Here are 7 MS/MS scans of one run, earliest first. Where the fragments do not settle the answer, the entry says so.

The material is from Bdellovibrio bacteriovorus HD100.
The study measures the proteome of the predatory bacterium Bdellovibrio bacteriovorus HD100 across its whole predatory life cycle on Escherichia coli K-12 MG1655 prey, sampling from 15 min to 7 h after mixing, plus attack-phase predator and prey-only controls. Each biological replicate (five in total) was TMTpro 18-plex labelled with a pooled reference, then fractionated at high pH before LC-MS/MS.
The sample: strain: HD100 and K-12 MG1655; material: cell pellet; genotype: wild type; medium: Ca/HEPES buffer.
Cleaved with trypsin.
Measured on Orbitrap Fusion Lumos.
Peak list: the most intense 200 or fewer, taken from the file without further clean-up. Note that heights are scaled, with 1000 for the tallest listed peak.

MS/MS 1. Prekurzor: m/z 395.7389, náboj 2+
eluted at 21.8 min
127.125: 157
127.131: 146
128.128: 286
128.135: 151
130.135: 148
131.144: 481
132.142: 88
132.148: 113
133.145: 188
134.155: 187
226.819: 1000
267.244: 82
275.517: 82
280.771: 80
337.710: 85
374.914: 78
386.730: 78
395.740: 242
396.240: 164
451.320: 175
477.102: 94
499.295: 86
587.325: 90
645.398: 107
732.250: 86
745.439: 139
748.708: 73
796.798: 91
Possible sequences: no reliable match
Measured neutral mass: 789.463 Da

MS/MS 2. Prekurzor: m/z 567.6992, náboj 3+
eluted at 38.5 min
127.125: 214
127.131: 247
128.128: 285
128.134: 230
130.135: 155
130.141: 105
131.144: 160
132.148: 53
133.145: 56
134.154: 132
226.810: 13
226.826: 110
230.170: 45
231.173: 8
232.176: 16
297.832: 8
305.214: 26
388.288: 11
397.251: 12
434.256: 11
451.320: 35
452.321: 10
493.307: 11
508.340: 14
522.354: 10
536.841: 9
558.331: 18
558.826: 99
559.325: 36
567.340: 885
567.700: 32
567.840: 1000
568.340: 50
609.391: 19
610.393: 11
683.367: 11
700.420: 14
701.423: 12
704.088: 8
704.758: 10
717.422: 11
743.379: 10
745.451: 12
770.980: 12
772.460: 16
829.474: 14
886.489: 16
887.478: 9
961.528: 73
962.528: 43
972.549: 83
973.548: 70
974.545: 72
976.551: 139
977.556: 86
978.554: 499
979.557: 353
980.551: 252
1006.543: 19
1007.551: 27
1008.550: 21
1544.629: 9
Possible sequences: no peptide assigned
Measured neutral mass: 1700.076 Da

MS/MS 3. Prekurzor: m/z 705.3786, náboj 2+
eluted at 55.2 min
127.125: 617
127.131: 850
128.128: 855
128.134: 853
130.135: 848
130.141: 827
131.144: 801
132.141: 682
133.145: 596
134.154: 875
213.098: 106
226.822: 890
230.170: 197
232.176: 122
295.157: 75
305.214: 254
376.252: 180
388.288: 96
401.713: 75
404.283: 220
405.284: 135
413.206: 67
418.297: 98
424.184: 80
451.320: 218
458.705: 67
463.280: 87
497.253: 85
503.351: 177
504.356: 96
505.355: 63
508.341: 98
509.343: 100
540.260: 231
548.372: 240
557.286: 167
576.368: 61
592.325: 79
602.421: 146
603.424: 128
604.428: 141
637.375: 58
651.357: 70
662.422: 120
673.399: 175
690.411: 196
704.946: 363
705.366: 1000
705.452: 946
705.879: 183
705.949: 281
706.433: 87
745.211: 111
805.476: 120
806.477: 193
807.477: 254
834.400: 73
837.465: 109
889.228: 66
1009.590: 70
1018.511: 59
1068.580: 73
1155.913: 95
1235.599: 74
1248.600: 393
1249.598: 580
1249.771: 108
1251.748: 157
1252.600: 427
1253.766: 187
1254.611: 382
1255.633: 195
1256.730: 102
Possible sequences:
#1 (+304.21)-SALNYPPMGR (likely, 70%)
Measured neutral mass: 1408.743 Da
Peak identities:
127.13	reporter
127.13	reporter
128.13	reporter
128.13	reporter
130.14	reporter
130.14	reporter
131.14	reporter
132.14	reporter
133.15	reporter
134.15	reporter
305.21	cleaved tag
463.28	b2
540.26	y5-NH3
548.37	a3
557.29	y5
576.37	b3
690.41	b4
834.40	y7
1018.51	y9

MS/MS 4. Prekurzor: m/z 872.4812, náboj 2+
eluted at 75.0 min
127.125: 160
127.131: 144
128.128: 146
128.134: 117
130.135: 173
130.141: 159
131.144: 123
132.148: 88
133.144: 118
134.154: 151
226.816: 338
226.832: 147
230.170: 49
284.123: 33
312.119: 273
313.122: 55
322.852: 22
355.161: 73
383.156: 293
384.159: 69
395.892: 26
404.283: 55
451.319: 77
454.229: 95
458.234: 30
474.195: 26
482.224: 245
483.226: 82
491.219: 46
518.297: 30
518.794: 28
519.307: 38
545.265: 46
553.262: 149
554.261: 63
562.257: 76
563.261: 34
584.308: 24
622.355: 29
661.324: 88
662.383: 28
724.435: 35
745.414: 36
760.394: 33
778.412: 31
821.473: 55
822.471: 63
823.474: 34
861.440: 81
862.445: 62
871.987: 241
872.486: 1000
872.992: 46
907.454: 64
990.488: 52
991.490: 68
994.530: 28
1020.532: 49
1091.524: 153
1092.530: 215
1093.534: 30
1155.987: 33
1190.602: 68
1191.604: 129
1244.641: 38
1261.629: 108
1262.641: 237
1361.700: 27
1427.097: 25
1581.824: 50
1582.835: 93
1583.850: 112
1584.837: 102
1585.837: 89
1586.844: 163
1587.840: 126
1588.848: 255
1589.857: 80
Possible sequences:
#1 (+304.21)-VDMQEISWK(+304.21) (likely, 80%)
Measured neutral mass: 1742.948 Da
Peak identities:
127.13	reporter
127.13	reporter
128.13	reporter
128.13	reporter
130.14	reporter
130.14	reporter
131.14	reporter
132.15	reporter
133.14	reporter
134.15	reporter
404.28	b1
451.32	y1
519.31	b2
622.36	a3
724.44	y3
760.39	b4-H2O
778.41	b4
872.49	prec^2
872.99	prec^2 13C
907.45	b5
1020.53	b6

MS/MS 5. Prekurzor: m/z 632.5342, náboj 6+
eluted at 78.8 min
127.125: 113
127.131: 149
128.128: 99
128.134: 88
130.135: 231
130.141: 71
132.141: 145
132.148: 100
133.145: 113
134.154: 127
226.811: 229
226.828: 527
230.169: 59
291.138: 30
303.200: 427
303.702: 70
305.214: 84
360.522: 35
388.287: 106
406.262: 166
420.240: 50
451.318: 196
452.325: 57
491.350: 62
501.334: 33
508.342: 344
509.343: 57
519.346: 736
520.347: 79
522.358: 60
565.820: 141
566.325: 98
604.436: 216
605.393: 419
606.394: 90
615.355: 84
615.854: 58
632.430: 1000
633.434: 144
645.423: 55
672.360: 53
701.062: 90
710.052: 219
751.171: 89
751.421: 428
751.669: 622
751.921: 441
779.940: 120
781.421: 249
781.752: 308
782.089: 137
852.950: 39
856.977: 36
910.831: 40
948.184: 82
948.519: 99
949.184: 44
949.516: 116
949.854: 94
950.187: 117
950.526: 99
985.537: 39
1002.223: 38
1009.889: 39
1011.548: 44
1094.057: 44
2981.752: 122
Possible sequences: none found
Measured neutral mass: 3789.162 Da

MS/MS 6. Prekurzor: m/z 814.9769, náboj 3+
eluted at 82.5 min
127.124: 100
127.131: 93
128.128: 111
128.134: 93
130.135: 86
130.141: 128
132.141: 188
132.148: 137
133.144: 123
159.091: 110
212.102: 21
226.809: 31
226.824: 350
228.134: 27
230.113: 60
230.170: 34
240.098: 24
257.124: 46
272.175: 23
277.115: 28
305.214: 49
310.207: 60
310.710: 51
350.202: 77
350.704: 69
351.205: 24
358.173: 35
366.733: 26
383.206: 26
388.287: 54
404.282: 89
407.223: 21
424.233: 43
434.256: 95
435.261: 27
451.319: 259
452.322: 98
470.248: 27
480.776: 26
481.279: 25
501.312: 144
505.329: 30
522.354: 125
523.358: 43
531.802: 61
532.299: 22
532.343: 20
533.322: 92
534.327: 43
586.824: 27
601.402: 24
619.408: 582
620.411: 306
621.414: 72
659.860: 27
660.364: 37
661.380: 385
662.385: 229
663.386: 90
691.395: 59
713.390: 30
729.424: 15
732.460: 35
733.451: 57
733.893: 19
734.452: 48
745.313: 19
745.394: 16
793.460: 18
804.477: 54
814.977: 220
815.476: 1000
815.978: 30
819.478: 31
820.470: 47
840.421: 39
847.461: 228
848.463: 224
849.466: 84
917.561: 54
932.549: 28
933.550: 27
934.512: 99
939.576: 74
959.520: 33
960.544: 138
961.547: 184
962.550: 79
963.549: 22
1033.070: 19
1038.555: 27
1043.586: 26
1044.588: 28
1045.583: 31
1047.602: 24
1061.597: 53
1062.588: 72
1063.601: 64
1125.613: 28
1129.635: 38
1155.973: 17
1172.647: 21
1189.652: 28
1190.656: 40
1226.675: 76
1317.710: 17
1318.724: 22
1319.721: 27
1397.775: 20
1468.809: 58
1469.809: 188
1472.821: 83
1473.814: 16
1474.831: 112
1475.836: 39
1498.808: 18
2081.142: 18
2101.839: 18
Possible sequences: not identified
Measured neutral mass: 2441.909 Da
Seems to contain ions of: (+304.21)-EVQWLTQQFENNPAK(+304.21) (3+, m/z 814.11): y1 451.32, y2 522.35, b2 533.32, y3 619.41, b3 661.38, y4 733.45, b4 847.46, b5 960.54, b6 1061.60, b7 1189.65, b8 1317.71

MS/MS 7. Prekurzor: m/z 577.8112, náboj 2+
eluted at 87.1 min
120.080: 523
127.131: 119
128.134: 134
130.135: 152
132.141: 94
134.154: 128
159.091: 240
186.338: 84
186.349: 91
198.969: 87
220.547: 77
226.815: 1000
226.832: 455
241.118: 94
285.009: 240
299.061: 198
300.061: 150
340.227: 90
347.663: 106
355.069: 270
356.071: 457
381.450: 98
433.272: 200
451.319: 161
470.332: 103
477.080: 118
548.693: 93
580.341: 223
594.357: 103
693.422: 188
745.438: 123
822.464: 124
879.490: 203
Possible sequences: none found
Measured neutral mass: 1153.608 Da